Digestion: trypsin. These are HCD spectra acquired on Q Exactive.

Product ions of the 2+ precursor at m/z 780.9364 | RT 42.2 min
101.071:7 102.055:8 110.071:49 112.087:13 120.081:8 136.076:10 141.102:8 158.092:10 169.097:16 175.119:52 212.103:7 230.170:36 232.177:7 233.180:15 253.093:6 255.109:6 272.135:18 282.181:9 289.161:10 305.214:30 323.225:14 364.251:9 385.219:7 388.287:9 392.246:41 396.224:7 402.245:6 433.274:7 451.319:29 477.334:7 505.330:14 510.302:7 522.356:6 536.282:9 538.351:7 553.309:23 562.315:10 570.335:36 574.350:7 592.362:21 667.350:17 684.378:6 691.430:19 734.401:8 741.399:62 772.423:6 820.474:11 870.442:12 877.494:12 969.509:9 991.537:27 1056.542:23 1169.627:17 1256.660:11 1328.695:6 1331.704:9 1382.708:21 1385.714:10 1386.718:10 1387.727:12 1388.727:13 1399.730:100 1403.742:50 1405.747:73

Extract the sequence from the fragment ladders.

The neutral mass calculated from the precursor m/z 780.9364 and charge 2+ is 1559.858 Da.

y ladder from the C-terminus, baseline water + proton = 19.018:
y1 175.119: +156.101 = R
y2 289.161: +114.042 = N
y3 402.245: +113.084 = L/I
y5 570.335: +168.090 = a gap that fits A + P (order open)
y6 684.378: +114.043 = N
y7 741.399: +57.021 = G
y8 870.442: +129.043 = E
y9 969.509: +99.067 = V
y10 1056.542: +87.033 = S
y11 1169.627: +113.085 = L/I
Step from the last y ion to MH+: 391.24 = S with the terminal +304.21

Start at 1.007 (a proton) and follow the b series from the N-terminus:
b1 392.246: +391.239 = S with the terminal +304.21
b2 505.330: +113.084 = L/I
b3 592.362: +87.032 = S
b4 691.430: +99.068 = V
b5 820.474: +129.044 = E
b6 877.494: +57.020 = G
b7 991.537: +114.043 = N

Together the steps give [TMTpro]-SLSVEGN[168.090]LNR, with each open stretch written as its mass. L = Leu or Ile.

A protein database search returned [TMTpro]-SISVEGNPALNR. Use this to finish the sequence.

PA accounts for the 168.090 gap (calc. 168.090).
Calculated mass 1559.859 Da; observed 1559.858 Da.

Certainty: confident, 99%
Assignments:
mz,ion
741.399,y7
175.119,y1
392.246,b1
570.335,y5
305.214,cleaved tag
991.537,b7
553.309,y5-17
1056.542,y10
592.362,b3
691.430,b4
272.135,y2-17
667.350,y6-17
1169.627,y11
169.097,int. PA
505.330,b2
112.087,imm(R-17)
877.494,b6
870.442,y8
820.474,b5
158.092,y1-17
289.161,y2
282.181,int. PAL
969.509,y9
364.251,a1
141.102,int. PA-28
102.055,imm(E)
385.219,y3-17
212.103,int. NP
477.334,a2
396.224,int. NPAL
574.350,b3-18
402.245,y3
772.423,p-17^2
684.378,y6